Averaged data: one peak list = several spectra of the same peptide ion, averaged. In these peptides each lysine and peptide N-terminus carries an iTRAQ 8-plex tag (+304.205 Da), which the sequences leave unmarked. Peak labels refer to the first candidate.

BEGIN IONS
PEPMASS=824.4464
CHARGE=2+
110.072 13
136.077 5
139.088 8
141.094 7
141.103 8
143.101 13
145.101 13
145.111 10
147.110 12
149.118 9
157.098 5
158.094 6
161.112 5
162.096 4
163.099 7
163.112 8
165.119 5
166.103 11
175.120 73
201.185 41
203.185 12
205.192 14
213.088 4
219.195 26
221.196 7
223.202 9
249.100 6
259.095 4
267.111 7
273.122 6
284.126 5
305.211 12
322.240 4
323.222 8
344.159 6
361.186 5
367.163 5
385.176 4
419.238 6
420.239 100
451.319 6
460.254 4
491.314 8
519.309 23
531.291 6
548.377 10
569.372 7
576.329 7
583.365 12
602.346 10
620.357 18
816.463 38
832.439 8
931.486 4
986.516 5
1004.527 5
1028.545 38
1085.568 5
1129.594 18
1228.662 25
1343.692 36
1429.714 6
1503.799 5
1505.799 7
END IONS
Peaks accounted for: y1 175.120 | y3 361.186 | y4 460.254 | y5 531.291 | y8 816.463 | y9 931.486 | y10 1028.545 | y11 1129.594 | y12 1228.662 | b1 420.239 | b2 519.309 | b3 620.357 | b5 832.439 | b7 1004.527 | y1-NH3 158.094 | y2-NH3 273.122 | y3-NH3 344.159 | b3-H2O 602.346 | b7-H2O 986.516 | a2 491.314 | PD internal 213.088 | PDA internal 284.126 | TPDA internal 385.176 | whole tag 305.211
Assignment: DVTPDATLAVADR, probability 0.99
Modified residues: only the fixed ones
Chemical formula: C63[13C]7H118N19[15N]O25
Calculated monoisotopic mass: 1646.8782 Da
Bond coverage: 10 of 12
Organism: Escherichia coli
Order not fixed by the main ion series: A6-T7, A11-D12

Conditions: Species sampled: Escherichia coli. For these spectra the fragmentation method was HCD.